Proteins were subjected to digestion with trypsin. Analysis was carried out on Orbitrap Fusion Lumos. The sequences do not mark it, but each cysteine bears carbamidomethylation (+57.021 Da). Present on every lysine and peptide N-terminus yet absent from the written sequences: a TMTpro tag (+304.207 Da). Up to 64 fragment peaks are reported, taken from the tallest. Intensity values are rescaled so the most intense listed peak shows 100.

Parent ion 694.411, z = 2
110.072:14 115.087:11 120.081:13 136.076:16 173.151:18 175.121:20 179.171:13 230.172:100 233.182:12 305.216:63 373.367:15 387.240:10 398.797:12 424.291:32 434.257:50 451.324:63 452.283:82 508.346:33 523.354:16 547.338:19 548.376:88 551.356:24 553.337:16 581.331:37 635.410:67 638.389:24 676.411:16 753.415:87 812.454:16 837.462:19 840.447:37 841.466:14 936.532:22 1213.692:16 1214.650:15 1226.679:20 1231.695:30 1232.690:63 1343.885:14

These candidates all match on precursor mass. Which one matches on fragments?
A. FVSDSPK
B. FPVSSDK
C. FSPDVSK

A = FVSDSPK. Matched b and y ions stand at 10 for A, 3 for B and 3 for C.

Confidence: confident, 99%
Ion assignments: 120.081 -> Imm-F | 305.216 -> intact tag | 424.291 -> a1 | 451.324 -> y1 | 452.283 -> b1 | 523.354 -> a2 | 548.376 -> y2 | 551.356 -> b2 | 635.410 -> y3 | 638.389 -> b3 | 753.415 -> b4 | 812.454 -> a5 | 837.462 -> y5 | 840.447 -> b5 | 936.532 -> y6